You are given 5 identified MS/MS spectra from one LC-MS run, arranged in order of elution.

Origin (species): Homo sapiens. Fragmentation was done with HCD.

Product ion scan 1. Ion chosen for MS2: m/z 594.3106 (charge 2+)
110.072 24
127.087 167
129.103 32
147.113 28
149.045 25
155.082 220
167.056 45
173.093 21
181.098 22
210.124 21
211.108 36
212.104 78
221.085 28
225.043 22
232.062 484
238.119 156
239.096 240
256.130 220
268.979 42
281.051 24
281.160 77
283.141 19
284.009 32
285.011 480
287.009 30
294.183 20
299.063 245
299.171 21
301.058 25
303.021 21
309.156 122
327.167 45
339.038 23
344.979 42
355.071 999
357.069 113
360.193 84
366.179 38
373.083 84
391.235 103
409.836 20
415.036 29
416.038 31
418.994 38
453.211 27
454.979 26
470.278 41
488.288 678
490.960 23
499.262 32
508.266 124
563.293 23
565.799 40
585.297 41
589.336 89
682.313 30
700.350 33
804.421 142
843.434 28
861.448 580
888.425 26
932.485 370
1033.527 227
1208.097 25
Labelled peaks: y4 (488.288), y8 (861.448), y9 (932.485), y10 (1033.527), b3 (256.130), b2 (155.082), a2 (127.087), b3-H2O (238.119), y7 (804.421), y10-H2O 2+ (508.266), b4-H2O (309.156), y3 (391.235), y5 (589.336), b4 (327.167), y4-H2O (470.278), p-H2O 2+ (585.297), y11 2+ (565.799), b5-H2O (366.179), y1-H2O (129.103), b8-H2O (682.313), y8-H2O (843.434), y1 (147.113), b6-H2O (453.211), a4 (299.171), internal-TA (173.093), y2 (294.183)
Peptide matches: {"GPTAGSQTPPFK": 0.99}
Mods: none; Chemical formula: C53H82N14O17; Precursor mass error: +7.1 ppm; Matched intensity: 50%; Bonds covered: 10 of 11; Taxon: Homo sapiens

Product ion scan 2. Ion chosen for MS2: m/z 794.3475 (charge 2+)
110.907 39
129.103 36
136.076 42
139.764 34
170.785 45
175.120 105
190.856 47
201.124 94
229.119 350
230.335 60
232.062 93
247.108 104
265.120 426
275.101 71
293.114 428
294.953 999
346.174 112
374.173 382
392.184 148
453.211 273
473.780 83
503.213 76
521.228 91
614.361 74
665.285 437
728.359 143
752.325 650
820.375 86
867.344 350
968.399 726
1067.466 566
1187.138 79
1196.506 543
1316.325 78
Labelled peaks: y8 (968.399), y6 (752.325), y9 (1067.466), y10 (1196.506), y5 (665.285), b2 (293.114), a2 (265.120), b3-H2O (374.173), internal-VE (229.119), y7 (867.344), y3 (453.211), b3 (392.184), y1 (175.120), internal-VT (201.124), b4 (521.228), b4-H2O (503.213), b2-H2O (275.101), immonium Y (136.076)
Peptide matches: {"EYVEVTDSPDYDR": 0.99}
Mods: none; Chemical formula: C68H98N16O28; Precursor mass error: +4.3 ppm; Matched intensity: 73%; Bonds covered: 9 of 12; Taxon: Homo sapiens

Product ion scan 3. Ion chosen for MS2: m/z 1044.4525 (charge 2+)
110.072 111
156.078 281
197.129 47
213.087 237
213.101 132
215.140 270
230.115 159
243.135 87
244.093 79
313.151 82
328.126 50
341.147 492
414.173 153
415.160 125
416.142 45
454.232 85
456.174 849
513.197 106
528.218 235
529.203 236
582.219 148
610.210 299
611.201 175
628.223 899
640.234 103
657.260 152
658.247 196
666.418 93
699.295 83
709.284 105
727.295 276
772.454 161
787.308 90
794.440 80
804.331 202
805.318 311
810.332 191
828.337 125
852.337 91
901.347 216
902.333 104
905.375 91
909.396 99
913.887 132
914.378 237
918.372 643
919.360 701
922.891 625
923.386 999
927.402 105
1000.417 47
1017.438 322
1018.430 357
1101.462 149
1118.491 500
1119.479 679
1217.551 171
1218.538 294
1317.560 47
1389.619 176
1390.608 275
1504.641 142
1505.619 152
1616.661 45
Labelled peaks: y17 2+ (923.386), internal-PDQDGD (628.223), internal-PDQD (456.174), y8 (919.360), y10 (1119.479), internal-PDQ (341.147), y9 (1018.430), y7 (805.318), y11 (1218.538), y1 (156.078), y13 (1390.608), a2 (215.140), internal-PD (213.087), y17-H2O 2+ (914.378), y5 (529.203), y8-H2O (901.347), y6 (658.247), y14 (1505.619), y10-H2O (1101.462), y2 (213.101), y4 (415.160), immonium H (110.072), internal-PDQDG (513.197), y8-NH3 (902.333), y6-H2O (640.234), b8-H2O (852.337), y7-H2O (787.308), b2 (243.135), internal-LPDQ (454.232), internal-DQ (244.093), y3 (328.126), y9-H2O (1000.417), y15-NH3 (1616.661), internal-DQDG (416.142)
Peptide matches: {"ELPDQDGDVTVNFENSN[Deamidated]GH": 0.95}
Mods: deamidation on N17; Chemical formula: C86H126N24O37; Precursor mass error: +9.0 ppm; Matched intensity: 61%; Bonds covered: 14 of 18; Taxon: Homo sapiens

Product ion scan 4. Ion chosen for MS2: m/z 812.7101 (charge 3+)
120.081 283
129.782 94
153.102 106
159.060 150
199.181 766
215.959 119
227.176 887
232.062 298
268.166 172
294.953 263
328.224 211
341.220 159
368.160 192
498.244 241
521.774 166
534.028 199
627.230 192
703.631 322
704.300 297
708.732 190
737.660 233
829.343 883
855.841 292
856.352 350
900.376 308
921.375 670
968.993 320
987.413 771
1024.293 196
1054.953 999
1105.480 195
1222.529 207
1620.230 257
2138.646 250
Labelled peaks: y20 2+ (1054.953), b2 (227.176), y7 (829.343), y9 (987.413), a2 (199.181), y17 2+ (921.375), y20 3+ (703.631), y8 (900.376), y16 2+ (855.841), immonium F (120.081), y4 (498.244), b3 (328.224), y21 2+ (1105.480), internal-PGL (268.166)
Peptide matches: {"LLTPGLMGESSESFSASEDEGHR": 0.90}
Mods: none; Chemical formula: C101H158N28O40S; Precursor mass error: +7.1 ppm; Matched intensity: 62%; Bonds covered: 8 of 22; Taxon: Homo sapiens

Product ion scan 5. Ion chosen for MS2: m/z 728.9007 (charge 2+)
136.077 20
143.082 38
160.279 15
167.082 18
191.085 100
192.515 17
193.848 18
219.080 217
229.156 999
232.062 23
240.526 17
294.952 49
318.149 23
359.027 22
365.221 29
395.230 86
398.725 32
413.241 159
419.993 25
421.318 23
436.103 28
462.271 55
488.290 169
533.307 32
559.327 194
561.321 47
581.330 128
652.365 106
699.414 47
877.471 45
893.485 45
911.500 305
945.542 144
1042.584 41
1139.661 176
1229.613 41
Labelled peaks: y2 (229.156), b2 (219.080), internal-PPPPVA (559.327), internal-PPPPV (488.290), y4 (413.241), y10 (945.542), y6 (581.330), y7 (652.365), a2 (191.085), y4-H2O (395.230), internal-PPPVA (462.271), internal-PPVAPA (533.307), internal-PPVA (365.221), b3 (318.149)
Peptide matches: {"SMVPPPPVAPAPSPL": 0.99}
Mods: none; Chemical formula: C68H109N15O18S; Precursor mass error: +5.0 ppm; Matched intensity: 69%; Bonds covered: 7 of 14; Taxon: Homo sapiens